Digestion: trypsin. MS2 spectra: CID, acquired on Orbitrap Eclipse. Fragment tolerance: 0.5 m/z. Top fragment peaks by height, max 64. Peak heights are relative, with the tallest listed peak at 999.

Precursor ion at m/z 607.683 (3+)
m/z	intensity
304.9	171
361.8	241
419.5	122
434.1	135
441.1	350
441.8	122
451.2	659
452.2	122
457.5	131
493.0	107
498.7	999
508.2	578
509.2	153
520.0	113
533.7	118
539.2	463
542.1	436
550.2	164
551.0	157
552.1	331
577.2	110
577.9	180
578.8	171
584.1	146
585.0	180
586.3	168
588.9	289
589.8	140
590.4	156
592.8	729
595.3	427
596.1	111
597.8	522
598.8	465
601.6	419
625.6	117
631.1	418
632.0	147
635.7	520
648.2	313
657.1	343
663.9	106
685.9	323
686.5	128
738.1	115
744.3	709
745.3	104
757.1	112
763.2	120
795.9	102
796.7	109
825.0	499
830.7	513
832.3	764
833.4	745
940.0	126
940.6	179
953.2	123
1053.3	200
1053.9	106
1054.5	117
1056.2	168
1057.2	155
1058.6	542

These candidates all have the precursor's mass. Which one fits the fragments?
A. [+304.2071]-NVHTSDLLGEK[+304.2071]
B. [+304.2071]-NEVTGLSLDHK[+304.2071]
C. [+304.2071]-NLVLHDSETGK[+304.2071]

C. How many b and y ions does each candidate match? 6 for A, 5 for B and 16 for C.

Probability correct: 99%
Assignments:
- 434.1: y(1)-NH3
- 441.1: b(5)(2+)
- 451.2: y(1)
- 452.2: y(1) 13C
- 498.7: b(6)(2+)
- 508.2: y(2)
- 509.2: y(2) 13C
- 539.2: y(7)(2+)
- 542.1: b(7)(2+)
- 601.6: parent-H2O(3+)
- 631.1: b(3)
- 632.0: b(3) 13C
- 657.1: b(9)(2+)
- 685.9: b(10)(2+)
- 738.1: y(4)
- 744.3: b(4)
- 745.3: b(4) 13C